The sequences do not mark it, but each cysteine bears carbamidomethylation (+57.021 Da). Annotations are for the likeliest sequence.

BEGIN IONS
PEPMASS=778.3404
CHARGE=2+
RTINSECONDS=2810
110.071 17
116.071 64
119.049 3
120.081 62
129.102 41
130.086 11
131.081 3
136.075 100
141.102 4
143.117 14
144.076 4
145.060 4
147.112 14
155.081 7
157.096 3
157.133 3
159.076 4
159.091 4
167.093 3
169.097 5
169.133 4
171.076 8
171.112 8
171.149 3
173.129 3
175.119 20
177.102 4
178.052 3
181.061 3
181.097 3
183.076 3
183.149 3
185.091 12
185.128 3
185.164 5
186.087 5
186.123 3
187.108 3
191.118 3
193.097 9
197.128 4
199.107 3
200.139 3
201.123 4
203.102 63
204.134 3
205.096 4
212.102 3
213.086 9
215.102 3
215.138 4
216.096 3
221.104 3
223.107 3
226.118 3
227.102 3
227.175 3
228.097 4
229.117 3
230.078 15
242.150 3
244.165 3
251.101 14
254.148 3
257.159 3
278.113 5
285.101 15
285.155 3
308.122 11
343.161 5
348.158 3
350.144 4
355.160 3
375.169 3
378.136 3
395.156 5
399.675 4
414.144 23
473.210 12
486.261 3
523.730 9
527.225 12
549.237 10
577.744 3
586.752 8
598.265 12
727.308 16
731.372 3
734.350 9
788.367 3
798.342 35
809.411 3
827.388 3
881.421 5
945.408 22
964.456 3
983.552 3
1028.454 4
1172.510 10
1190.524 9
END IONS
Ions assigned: imm(H) at 110.071, y1 at 116.071, imm(F) at 120.081, imm(Y) at 136.075, internal SG at 145.060, internal IA-CO at 157.133, y2-H2O at 185.091, internal IA at 185.128, y2 at 203.102, b2-CH4SO at 221.104, internal YS-CO at 223.107, internal YS at 251.101, b2 at 285.101, internal SGY at 308.122, y3-H2O at 348.158, b3-CH4SO at 350.144, internal SGYS at 395.156, b7 2+ at 399.675, b3 at 414.144, b8 2+ at 473.210, b9 2+ at 523.730, b4 at 527.225, b11-H2O 2+ at 586.752, b5 at 598.265, b6 at 727.308, b7-CH4SO at 734.350, b7 at 798.342, b8 at 945.408, b9-H2O at 1028.454, b11-H2O at 1172.510, b11 at 1190.524
Shortlist:
  M(ox)HEIAEAFTSGYSP: near certain, 99%
Mods: oxidation on M1 | Formula: C68H98N16O24S | Error: +0.1 ppm | Backbone bonds with an ion: 11 of 13 | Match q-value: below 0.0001 | Observed mass: 1554.666 Da | Residues the ladder does not order: M1-H2, S10-G11

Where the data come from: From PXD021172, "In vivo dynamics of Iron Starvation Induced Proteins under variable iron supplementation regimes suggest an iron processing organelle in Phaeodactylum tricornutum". Biological source: Phaeodactylum tricornutum. Sample details: material: cells. enzyme=trypsin. For these measurements the instrument was Q Exactive Plus.